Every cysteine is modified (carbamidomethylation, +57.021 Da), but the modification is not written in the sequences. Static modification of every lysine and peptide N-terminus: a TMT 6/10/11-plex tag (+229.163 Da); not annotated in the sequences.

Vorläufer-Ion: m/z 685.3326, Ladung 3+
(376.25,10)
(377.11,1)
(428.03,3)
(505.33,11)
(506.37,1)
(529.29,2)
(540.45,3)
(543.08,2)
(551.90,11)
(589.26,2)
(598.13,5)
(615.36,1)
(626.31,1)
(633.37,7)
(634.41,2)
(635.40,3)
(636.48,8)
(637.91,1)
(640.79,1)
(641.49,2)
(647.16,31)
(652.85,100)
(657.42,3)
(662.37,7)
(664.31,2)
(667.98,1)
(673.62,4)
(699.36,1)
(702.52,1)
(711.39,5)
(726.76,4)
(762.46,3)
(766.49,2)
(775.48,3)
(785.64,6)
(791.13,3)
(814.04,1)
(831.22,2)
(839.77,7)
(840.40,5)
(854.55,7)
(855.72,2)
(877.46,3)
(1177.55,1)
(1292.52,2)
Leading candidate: PTTQQS(ph)PQDEQEK, 0.99
Modified residues: phosphorylation on S6
Elemental formula: C77[13C]8H139N20[15N]2O34P
Calculated mass: 2052.9771 Da
Precursor error: -0.5 ppm
Matched intensity: 80%
Backbone bonds with an ion: 9 of 12
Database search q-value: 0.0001
Order taken from the database: P1-T3, P7-Q8
Annotation:
y1	376.25
y2	505.33
y3	633.37
y4	762.46
y5	877.46
y7(2+)	551.90
y8(2+)	635.40
b3	529.29
b4	657.42
b8	1177.55
b8(2+)	589.26
b9(2+)	647.16
b10(2+)	711.39
b11(2+)	775.48
b6-H3PO4	854.55
b6-H3PO4(2+)	428.03
b8-H3PO4(2+)	540.45
b10-H3PO4(2+)	662.37
b11-H2O(2+)	766.49
b12-H3PO4(2+)	791.13
p-H3PO4(3+)	652.85
y1 iso1	377.11
y2 iso1	506.37
y3 iso1	634.41
b6-H3PO4 iso1	855.72

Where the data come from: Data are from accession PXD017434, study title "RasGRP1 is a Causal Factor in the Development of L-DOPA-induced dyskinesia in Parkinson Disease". The biological source of the sample is Mus musculus. Experimental condition: material: striatum; treatment: L-DOPA; extract: phosphopeptide enrichment (Fe-NTA). Digest: trypsin. Precursors were fragmented using CID; instrument: Orbitrap Fusion. Fragments were measured at unit resolution, so match them within 0.5 m/z.